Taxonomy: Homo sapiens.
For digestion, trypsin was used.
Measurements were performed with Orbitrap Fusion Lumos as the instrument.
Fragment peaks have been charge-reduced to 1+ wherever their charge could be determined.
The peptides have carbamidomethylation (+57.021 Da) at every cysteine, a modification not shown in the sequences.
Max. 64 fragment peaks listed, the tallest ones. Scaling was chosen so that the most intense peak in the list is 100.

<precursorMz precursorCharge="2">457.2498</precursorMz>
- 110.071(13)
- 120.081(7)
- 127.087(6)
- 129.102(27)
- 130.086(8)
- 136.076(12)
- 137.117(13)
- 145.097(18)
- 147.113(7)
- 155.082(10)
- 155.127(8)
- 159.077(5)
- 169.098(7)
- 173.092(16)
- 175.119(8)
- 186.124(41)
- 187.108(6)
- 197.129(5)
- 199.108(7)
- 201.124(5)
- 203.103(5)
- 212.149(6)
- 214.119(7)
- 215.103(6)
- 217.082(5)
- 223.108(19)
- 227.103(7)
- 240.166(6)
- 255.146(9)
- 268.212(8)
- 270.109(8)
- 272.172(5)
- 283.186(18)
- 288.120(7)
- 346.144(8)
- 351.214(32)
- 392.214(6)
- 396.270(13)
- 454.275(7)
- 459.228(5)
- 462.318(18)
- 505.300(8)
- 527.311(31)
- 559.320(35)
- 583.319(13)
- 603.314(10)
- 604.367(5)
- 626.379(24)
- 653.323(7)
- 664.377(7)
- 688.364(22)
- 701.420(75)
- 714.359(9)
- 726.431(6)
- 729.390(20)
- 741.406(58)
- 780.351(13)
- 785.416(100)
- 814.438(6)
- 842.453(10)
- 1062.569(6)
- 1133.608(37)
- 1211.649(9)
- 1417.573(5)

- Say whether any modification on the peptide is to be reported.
  Yes, the peptide bears a heavy SILAC label on K9.

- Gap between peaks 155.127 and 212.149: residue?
  That is a gap of 57.022, so it matches glycine (G) (residue mass 57.021).

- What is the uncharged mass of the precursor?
  It is 912.485 Da, since (m/z − 1.00728) × 2 gives that value.

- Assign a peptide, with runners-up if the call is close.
  ATDVMIAGK[+8.0142] - 99%

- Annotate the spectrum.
  y7: 741.406
y5: 527.311
y6: 626.379
y3: 283.186
a2: 145.097
b2: 173.092
y4: 396.270
y1-H2O: 137.117
y8: 842.453
b2-H2O: 155.082
b3-H2O: 270.109
int(DVM): 346.144
y1: 155.127
b3: 288.120
y2: 212.149
int(DVMI): 459.228

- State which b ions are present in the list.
  b2 and b3.

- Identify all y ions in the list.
  y1, y2, y3, y4, y5, y6, y7 and y8.

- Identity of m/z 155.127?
  At m/z 155.127 the ion is y1, which denotes the last residue (K), charge 1+.